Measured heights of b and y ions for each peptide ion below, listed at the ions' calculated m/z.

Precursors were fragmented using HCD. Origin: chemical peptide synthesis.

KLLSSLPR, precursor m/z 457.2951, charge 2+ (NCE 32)
175.119 <2.0%> "y1"
242.186 <5.0%> "b2"
272.172 <5.0%> "y2"
355.270 <4.0%> "b3"
385.256 <2.0%> "y3"
472.288 <10.0%> "y4"
559.320 <45.0%> "y5"
672.404 <100.0%> "y6"
785.488 <60.0%> "y7"

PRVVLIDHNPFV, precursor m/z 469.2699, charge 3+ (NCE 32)
118.086 <14.0%> "y1"
226.653 <2.0%> "b4++"
254.161 <2.0%> "b2"
265.155 <2.0%> "y2"
283.195 <2.0%> "b5++"
353.230 <3.0%> "b3"
362.207 <1.0%> "y3"
397.250 <1.0%> "b7++"
452.298 <13.0%> "b4"
465.780 <30.0%> "b8++"
522.801 <100.0%> "b9++"
565.382 <10.0%> "b5"
571.327 <29.0%> "b10++"
644.862 <1.0%> "b11++"
678.466 <3.0%> "b6"
793.493 <16.0%> "b7"
930.552 <3.0%> "b8"
1044.595 <2.0%> "b9"

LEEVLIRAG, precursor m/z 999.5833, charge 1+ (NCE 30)
243.134 <23.0%> "b2"
303.178 <13.0%> "y3"
372.177 <62.0%> "b3"
416.262 <13.0%> "y4"
471.245 <95.0%> "b4"
529.346 <11.0%> "y5"
584.329 <57.0%> "b5"
628.414 <91.0%> "y6"
697.413 <18.0%> "b6"
757.457 <100.0%> "y7"
853.514 <62.0%> "b7"

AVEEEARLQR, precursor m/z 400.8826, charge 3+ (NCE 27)
171.113 <6.0%> "b2"
175.119 <3.0%> "y1"
322.204 <6.0%> "y5++"
386.725 <4.0%> "y6++"
416.262 <1.0%> "y3"
451.246 <12.0%> "y7++"
515.767 <100.0%> "y8++"
565.302 <12.0%> "y9++"

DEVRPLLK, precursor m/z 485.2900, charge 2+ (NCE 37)
147.113 <83.0%> "y1"
245.077 <33.0%> "b2"
250.627 <7.0%> "b4++"
260.197 <25.0%> "y2"
299.153 <11.0%> "b5++"
344.145 <4.0%> "b3"
355.695 <1.0%> "b6++"
363.255 <13.0%> "y6++"
373.281 <2.0%> "y3"
427.777 <6.0%> "y7++"
470.334 <12.0%> "y4"
500.246 <47.0%> "b4"
597.299 <8.0%> "b5"
626.435 <18.0%> "y5"
710.383 <100.0%> "b6"
725.503 <35.0%> "y6"
823.467 <39.0%> "b7"
854.546 <4.0%> "y7"